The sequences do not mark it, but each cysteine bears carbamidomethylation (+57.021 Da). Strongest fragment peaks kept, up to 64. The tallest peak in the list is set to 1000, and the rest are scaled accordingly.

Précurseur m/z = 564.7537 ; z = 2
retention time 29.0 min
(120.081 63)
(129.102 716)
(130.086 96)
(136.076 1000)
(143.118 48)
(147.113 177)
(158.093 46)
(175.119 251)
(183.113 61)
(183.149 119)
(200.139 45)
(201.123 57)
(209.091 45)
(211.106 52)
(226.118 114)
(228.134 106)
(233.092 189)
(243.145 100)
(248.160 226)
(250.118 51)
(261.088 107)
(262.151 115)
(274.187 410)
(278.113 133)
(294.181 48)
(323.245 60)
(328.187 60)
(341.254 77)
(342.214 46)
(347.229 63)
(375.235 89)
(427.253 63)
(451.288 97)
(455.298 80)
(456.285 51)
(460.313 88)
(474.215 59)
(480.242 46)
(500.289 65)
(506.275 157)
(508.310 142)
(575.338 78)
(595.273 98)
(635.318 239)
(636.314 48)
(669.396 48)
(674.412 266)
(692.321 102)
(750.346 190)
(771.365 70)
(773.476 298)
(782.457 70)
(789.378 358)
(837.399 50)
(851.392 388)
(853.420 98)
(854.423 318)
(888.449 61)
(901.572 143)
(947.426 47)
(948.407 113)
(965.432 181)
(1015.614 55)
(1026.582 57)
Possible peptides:
- YNTDEMISR 99%
Mods: none | Mass error: +1.0 ppm | Intensity explained: 35% | Cleavages seen: 8 of 8 | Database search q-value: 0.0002 | Residues the ladder does not order: none
Peak assignments: Y immonium at 136.076, y1-NH3 at 158.093, y1 at 175.119, a2 at 250.118, b2-NH3 at 261.088, y2 at 262.151, b2 at 278.113, y3 at 375.235, y8-H2O²⁺ at 474.215, y4 at 506.275, y5 at 635.318, y6 at 750.346, y7 at 851.392, y8-H2O at 947.426, y8-NH3 at 948.407, y8 at 965.432

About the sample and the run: Protease: trypsin. MS/MS on Orbitrap Exploris 480, fragmentation by HCD.